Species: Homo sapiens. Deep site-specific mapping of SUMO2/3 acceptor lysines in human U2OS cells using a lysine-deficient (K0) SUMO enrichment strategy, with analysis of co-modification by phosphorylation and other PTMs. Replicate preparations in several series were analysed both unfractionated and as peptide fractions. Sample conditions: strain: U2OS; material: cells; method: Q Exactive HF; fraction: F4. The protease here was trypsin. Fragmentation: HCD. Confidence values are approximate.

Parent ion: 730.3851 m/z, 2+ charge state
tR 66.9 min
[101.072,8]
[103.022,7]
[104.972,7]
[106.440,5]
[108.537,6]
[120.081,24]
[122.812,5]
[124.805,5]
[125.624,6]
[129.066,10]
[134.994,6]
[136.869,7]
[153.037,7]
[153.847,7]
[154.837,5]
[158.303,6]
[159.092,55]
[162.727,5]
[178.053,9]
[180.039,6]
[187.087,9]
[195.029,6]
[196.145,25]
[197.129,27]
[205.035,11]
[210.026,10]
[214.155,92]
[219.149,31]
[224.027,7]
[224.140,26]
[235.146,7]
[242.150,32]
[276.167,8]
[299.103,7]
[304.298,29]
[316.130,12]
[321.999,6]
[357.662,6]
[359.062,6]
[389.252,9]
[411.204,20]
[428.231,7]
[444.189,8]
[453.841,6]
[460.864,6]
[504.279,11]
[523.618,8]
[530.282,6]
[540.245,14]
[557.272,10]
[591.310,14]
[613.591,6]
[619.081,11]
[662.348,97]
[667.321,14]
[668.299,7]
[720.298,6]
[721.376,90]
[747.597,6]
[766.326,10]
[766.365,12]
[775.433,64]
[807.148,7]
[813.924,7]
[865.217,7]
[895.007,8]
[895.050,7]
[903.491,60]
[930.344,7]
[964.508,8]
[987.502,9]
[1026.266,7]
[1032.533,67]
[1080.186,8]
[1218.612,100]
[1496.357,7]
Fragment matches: [(1218.612, "y10"), (662.348, "y6"), (214.155, "a2"), (721.376, "p-H2O++"), (1032.533, "y9"), (775.433, "y7"), (903.491, "y8"), (159.092, "W immonium"), (242.150, "b2"), (224.140, "b2-H2O"), (411.204, "b3-NH3"), (540.245, "b4-NH3"), (667.321, "b5-H2O"), (591.310, "y5"), (316.130, "WE internal"), (504.279, "y4"), (557.272, "b4"), (389.252, "y3"), (101.072, "a1"), (444.189, "WEQ internal"), (276.167, "y2"), (668.299, "b5-NH3"), (428.231, "b3")]
Plausible peptides:
1. QIWEQIASDLTR (0.99)
Mods: none
Molecular formula: C64H102N18O21
Monoisotopic mass: 1458.7467 Da
Precursor mass error: +6.1 ppm
Cleavages seen: 9 of 11
Observed mass: 1458.756 Da